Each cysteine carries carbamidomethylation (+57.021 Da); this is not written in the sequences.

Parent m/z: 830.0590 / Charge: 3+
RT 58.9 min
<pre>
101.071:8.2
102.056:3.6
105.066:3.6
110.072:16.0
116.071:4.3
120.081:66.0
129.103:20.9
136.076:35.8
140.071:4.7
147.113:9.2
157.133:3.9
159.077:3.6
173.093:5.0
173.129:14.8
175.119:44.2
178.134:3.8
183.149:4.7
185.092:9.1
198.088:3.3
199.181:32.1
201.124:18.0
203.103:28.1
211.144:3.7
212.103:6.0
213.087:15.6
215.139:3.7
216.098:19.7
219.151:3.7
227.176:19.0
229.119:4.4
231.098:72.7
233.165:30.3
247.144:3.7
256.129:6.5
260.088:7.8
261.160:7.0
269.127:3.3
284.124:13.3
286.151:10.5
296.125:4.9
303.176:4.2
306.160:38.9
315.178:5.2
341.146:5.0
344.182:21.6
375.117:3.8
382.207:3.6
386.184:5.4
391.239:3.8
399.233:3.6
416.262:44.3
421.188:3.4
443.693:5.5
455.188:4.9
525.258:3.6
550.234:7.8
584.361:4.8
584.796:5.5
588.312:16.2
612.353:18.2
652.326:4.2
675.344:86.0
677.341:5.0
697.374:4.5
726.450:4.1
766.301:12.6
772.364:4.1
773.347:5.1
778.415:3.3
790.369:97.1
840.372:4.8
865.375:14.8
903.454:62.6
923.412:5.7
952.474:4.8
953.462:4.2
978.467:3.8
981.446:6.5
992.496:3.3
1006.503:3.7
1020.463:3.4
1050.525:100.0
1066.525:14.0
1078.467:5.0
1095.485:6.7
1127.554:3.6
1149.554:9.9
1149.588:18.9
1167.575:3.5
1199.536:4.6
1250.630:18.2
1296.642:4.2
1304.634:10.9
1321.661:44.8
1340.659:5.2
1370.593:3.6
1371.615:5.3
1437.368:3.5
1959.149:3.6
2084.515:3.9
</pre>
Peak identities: y1 +R (175.119) | y2 +M (306.160) | y3 +D (421.188) | y4 +E (550.234) | y6 +TD (766.301) | y7 +V (865.375) | y8 +I (978.467) | b2 +TE (231.098) | b3 +L (344.182) | b2-H2O (213.087) | b17-H2O++ (903.454) | a2 (203.103) | internal PDA (284.124) | imm E (102.056) | imm F (120.081) | imm Y (136.076)
Top candidate: TELFPDATKDATGYIVTDEDMR, high, 90%
Mods: none | Calculated monoisotopic mass: 2487.1475 Da | Precursor mass error: +3.1 ppm | Intensity explained: 32% | Protein: Thioredoxin reductase (HMPREF9195_00376, A0AA87NSJ0) | Residues: 268-289 | Precursor neutral mass: 2487.155 Da | Order not shown by the fragments: T1-E2, F4-Y14, T17-D18
Probably co-isolated: ILTFHPNENTATVFIDSGDLQR/3 at m/z 830.09, with b2 (227.176) | y2 (303.176) | y3 (416.262) | y5 (588.312) | b5 (612.353) | y6 (675.344) | y7 (790.369) | y9 (1050.525) | y10 (1149.588) | b10 (1167.575)

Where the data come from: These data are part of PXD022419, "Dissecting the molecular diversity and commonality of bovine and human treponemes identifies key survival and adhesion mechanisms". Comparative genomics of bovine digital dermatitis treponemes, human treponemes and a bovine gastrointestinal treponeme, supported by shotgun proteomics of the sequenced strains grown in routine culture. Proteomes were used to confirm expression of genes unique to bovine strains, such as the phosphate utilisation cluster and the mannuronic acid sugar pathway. The enzyme used for digestion was trypsin. Instrument for these spectra: Q Exactive.